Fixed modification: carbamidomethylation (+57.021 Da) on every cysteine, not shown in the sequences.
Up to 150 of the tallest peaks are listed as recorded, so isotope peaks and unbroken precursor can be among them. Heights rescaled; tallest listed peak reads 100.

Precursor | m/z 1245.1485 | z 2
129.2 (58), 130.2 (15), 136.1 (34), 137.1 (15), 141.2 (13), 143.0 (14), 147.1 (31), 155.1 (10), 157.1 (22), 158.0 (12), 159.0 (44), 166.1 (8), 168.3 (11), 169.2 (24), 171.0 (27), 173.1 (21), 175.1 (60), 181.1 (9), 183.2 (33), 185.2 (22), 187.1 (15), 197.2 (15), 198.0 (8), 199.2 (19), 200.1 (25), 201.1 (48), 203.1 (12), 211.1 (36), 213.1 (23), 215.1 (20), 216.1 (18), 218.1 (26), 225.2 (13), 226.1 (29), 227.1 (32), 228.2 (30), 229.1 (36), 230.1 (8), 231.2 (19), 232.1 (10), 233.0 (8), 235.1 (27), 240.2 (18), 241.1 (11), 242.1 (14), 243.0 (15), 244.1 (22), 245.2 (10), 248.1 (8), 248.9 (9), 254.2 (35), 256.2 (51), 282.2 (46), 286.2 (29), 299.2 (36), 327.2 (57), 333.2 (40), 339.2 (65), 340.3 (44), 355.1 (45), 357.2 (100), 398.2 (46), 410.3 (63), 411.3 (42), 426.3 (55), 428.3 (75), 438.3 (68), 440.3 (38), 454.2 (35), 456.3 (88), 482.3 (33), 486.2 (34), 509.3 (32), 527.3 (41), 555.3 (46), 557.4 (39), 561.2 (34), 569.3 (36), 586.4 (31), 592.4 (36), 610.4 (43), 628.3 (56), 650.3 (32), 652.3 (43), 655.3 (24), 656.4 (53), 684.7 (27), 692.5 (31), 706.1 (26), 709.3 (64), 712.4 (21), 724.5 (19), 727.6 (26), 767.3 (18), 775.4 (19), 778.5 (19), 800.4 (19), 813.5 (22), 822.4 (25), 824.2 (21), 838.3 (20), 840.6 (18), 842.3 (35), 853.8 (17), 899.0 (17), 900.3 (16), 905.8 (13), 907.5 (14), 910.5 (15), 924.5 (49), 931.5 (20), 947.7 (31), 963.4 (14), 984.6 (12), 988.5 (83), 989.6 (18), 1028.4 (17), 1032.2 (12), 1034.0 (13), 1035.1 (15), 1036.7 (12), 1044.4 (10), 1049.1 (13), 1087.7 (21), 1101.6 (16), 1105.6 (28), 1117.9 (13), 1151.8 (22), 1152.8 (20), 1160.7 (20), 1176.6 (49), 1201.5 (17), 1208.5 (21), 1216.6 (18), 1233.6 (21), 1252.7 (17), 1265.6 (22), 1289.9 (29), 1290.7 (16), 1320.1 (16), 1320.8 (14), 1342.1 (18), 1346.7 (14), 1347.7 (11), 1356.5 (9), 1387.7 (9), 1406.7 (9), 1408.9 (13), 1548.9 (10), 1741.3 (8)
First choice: EAVGVVATITPWNYPLQM[Oxidation]AVWK (confident)
Mods: oxidation on M18
Molecular formula: C117H177N27O31S
Monoisotopic mass: 2488.2825 Da
Bond coverage: 13 of 21
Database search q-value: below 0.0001
Assigned peaks:
y(1)-18: 129.2
immonium Y: 136.1
y(1): 147.1
immonium W: 159.0
a(2): 173.1
b(2)-18: 183.2
b(2): 201.1
b(3)-18: 282.2
y(2): 333.2
b(4)-18: 339.2
b(4): 357.2
a(5): 428.3
b(5)-18: 438.3
b(5): 456.3
a(6): 527.3
b(6): 555.3
y(5): 650.3
b(8)-18: 709.3
b(8): 727.6
y(6): 778.5
b(9)-18: 822.4
b(9): 840.6
y(8): 988.5
y(8) iso1: 989.6
y(10): 1265.6
b(13)-18: 1320.8
y(12): 1548.9

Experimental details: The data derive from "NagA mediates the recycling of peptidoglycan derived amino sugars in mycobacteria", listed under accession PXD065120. Sample origin: Mycolicibacterium smegmatis. Conditions of this sample: material: whole cells; medium: Middlebrook 7H9; time: mid-exponential phase (OD600 0.8); genotype: wild type. Protease for the digest: trypsin. Instrument = Orbitrap Fusion. MS2 resolution: low (0.5 m/z tolerance).